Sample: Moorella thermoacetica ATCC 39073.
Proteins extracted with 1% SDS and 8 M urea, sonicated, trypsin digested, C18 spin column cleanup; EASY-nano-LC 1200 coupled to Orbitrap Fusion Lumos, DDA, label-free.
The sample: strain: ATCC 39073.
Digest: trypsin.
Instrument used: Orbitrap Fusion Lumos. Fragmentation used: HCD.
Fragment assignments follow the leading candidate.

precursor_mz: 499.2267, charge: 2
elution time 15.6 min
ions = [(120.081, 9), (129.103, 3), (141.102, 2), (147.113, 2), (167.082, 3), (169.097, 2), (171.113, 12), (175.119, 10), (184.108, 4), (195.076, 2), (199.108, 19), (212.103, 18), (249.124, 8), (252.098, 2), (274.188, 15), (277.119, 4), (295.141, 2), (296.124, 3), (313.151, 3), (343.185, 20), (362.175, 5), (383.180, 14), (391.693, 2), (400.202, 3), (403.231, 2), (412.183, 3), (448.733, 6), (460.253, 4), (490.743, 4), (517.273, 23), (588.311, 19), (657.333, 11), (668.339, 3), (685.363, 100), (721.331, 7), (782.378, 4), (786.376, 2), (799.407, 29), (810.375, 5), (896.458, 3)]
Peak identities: 175.119: y(1) +R; 721.331: y(6); 277.119: b(2) +FE; 657.333: y(6)-CH4SO; 786.376: y(7)-CH4SO; 249.124: a(2); 120.081: Imm-F
First choice: FEAQM(ox)AER (prob. 90%)
Monoisotopic mass: 996.4335 Da | Precursor error: +5.4 ppm | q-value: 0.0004
Probable second peptide in the scan: TPNPAGGEVR (2+), giving 199.108: b(2); 274.188: y(2); 313.151: b(3); 403.231: y(3); 460.253: y(4); 517.273: y(5); 588.311: y(6); 685.363: y(7); 799.407: y(8); 896.458: y(9)